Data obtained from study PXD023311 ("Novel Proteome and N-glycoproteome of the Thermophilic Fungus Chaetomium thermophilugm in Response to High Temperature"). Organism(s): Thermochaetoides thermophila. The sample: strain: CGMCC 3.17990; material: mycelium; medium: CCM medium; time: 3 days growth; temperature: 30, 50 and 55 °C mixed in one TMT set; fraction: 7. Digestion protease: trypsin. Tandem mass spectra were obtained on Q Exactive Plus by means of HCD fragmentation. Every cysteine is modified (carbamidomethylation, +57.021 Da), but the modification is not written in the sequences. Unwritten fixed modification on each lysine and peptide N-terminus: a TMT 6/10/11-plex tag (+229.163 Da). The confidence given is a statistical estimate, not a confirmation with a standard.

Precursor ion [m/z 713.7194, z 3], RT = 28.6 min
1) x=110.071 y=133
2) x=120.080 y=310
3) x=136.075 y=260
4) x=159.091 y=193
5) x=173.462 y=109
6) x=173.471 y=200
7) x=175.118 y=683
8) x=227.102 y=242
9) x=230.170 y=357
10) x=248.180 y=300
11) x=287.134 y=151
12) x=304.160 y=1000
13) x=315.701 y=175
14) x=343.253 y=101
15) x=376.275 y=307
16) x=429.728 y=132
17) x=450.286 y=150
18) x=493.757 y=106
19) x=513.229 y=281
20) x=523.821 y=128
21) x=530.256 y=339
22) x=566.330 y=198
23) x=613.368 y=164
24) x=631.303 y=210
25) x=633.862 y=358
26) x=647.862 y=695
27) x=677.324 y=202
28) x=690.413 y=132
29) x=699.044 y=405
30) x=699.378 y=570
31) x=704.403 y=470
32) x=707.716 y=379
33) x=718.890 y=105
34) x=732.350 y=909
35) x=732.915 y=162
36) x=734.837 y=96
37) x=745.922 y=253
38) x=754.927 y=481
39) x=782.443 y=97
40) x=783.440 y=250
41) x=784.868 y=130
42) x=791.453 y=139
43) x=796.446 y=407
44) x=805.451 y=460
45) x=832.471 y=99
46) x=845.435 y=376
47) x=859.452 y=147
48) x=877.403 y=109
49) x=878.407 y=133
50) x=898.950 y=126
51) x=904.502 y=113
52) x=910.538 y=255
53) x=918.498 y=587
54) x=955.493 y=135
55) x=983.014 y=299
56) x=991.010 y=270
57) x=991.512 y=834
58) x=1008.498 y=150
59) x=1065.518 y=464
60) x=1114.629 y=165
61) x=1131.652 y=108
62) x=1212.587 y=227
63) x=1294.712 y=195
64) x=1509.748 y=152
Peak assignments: y1 +R 175.118 | y2 +E 304.160 | y4 +PE 530.256 | y5 +T 631.303 | y6 +T 732.350 | y7 +I 845.435 | y8 +Y 1008.498 | y9 +G 1065.518 | y10 +F 1212.587 | y13 +PSL 1509.748 | y15^2 +MR 898.950 | b1 +L 343.253 | b3^2 +MR 315.701 | b8 1131.652 | b8^2 566.330 | b9 +Y 1294.712 | b9^2 647.862 | b10^2 +I 704.403 | b11^2 +T 754.927 | b12^2 +T 805.451 | b14^2 +PE 918.498 | b15^2 +E 983.014 | y2-NH3 287.134 | y4-NH3 513.229 | b3-NH3 613.368 | b6-NH3 910.538 | b8-NH3 1114.629 | b11-H2O^2 745.922 | b12-H2O^2 796.446 | prec-H2O^3 707.716 | internal PE 227.102 | imm(F) 120.080 | imm(Y) 136.075 | tag ion 230.170
Candidates: {"LMRPSLFGYITTPEER": "99%"}
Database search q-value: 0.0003; Protein: Probable quinone oxidoreductase (CTHT_0037650, G0S805); Neutral mass: 2138.136 Da; Stretches of unproven order: M2-R3, P4-L6, P13-E14